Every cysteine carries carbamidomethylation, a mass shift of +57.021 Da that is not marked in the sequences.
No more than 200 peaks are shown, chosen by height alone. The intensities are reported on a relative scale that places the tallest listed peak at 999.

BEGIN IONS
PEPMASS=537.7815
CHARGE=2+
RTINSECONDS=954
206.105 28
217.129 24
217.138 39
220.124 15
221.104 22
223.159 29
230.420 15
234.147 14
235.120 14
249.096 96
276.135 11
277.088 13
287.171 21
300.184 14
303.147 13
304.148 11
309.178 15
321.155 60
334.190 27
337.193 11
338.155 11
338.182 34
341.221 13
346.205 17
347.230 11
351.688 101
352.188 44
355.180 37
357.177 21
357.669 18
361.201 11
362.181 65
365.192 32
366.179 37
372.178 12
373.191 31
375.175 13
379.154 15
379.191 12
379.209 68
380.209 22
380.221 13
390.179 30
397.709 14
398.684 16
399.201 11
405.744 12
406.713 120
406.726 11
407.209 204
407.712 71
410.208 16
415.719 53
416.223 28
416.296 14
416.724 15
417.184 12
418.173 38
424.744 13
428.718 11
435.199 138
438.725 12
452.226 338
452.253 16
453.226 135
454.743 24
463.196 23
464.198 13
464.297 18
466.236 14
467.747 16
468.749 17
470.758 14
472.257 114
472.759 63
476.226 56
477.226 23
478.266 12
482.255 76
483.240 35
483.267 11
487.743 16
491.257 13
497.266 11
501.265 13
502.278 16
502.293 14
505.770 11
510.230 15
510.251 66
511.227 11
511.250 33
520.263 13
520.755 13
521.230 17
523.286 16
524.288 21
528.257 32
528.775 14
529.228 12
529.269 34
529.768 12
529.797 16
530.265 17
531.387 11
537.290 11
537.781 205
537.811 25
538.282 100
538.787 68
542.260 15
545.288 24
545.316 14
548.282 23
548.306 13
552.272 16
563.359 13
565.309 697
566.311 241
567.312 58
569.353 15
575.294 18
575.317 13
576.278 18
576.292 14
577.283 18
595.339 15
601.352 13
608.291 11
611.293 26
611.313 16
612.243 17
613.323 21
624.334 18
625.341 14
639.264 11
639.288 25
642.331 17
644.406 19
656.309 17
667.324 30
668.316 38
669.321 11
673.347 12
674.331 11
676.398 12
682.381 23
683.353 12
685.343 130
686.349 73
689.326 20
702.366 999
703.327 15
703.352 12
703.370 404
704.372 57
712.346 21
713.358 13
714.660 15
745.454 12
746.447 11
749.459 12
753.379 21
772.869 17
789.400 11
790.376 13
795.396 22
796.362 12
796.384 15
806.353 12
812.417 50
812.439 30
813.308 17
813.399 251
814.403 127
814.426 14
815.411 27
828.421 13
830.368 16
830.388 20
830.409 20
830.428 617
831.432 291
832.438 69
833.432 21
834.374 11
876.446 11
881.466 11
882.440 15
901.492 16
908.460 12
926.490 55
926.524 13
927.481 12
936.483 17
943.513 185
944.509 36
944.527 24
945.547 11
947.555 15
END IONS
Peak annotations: 338.18 [y2] | 452.23 [y3] | 565.31 [y4] | 702.37 [y5] | 351.69 [y5²⁺] | 830.43 [y6] | 415.72 [y6²⁺] | 943.51 [y7] | 472.26 [y7²⁺] | 373.19 [b3] | 510.25 [b4] | 321.16 [y2-NH3] | 435.20 [y3-NH3] | 548.28 [y4-NH3] | 685.34 [y5-NH3] | 813.40 [y6-NH3] | 407.21 [y6-NH3²⁺] | 926.49 [y7-NH3] | 355.18 [b3-H2O] | 217.14 [a2] | 482.26 [a4] | 528.78 [precursor-H2O²⁺] | 529.27 [precursor-NH3²⁺] | 537.78 [precursor²⁺] | 365.19 [int HIN] | 379.21 [int LQH] | 528.26 [int HINY] | 352.19 [y5²⁺ isotope] | 380.21 [int LQH isotope] | 407.71 [y6-NH3²⁺ isotope] | 416.22 [y6²⁺ isotope] | 416.72 [y6²⁺ 2nd isotope] | 453.23 [y3 isotope] | 472.76 [y7²⁺ isotope] | 511.25 [b4 isotope] | 529.77 [precursor-NH3²⁺ isotope] | 538.28 [precursor²⁺ isotope] | 538.79 [precursor²⁺ 2nd isotope] | 566.31 [y4 isotope] | 567.31 [y4 2nd isotope] | 686.35 [y5-NH3 isotope] | 703.37 [y5 isotope] | 704.37 [y5 2nd isotope] | 814.40 [y6-NH3 isotope] | 815.41 [y6-NH3 2nd isotope] | 831.43 [y6 isotope] | 832.44 [y6 2nd isotope] | 944.51 [y7 isotope]
Candidate: MLQHINYR 99%
Mods: none; Elemental formula: C47H75N15O12S; Intensity explained: 70%; Bond coverage: 6 of 7; Observed mass: 1073.548 Da; Order not shown by the fragments: Y7-R8

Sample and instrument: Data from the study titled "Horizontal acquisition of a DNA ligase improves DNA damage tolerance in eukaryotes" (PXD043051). Source species: Adineta vaga. Sample details: material: whole animal soluble protein extract. The digest was prepared with trypsin. Run on timsTOF Pro.